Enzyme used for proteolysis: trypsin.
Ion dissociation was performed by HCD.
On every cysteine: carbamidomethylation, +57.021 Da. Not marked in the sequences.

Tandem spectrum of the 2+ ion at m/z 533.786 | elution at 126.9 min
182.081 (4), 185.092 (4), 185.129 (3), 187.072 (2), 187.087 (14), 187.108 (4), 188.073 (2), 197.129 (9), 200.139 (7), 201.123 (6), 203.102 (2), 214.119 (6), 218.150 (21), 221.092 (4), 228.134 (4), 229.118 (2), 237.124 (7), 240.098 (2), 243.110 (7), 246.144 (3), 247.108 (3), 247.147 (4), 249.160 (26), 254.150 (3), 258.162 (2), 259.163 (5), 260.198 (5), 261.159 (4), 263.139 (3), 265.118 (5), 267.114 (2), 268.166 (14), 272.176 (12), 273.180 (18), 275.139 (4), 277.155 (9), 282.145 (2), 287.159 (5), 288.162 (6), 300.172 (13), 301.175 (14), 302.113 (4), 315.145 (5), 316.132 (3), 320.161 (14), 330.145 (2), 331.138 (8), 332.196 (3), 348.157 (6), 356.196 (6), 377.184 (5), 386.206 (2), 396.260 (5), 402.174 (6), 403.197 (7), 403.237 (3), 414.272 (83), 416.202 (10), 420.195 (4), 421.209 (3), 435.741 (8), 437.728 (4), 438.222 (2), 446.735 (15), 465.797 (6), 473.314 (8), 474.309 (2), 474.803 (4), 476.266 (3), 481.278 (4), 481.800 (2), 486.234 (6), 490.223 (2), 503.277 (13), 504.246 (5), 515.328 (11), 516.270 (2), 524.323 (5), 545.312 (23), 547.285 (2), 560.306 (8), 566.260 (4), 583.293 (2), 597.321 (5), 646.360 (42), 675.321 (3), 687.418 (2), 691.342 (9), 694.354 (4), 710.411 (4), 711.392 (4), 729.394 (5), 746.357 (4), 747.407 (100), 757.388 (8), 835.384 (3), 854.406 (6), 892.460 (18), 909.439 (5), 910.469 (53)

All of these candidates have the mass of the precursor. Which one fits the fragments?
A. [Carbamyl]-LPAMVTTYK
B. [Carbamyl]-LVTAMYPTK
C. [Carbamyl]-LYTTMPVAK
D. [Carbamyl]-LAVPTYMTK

C: [Carbamyl]-LYTTMPVAK. Matched b and y ion counts: 3 for A, 2 for B, 8 for C and 2 for D.

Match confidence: 99%
Fragment matches: y(2) = 218.15 | y(4) = 414.27 | y(5) = 545.31 | y(6) = 646.36 | y(7) = 747.41 | y(8) = 910.47 | b(2) = 320.16 | b(3) = 421.21 | y(2)-H2O = 200.14 | y(2)-NH3 = 201.12 | y(4)-H2O = 396.26 | y(7)-H2O = 729.39 | y(8)-H2O = 892.46 | y(8)-H2O++ = 446.74 | b(3)-H2O = 403.20 | b(4)-H2O = 504.25 | internal TT-H2O = 185.09 | internal PV = 197.13 | internal TT = 203.10 | internal YT-CO = 237.12 | internal YT-H2O = 247.11 | internal YT = 265.12 | internal PVA = 268.17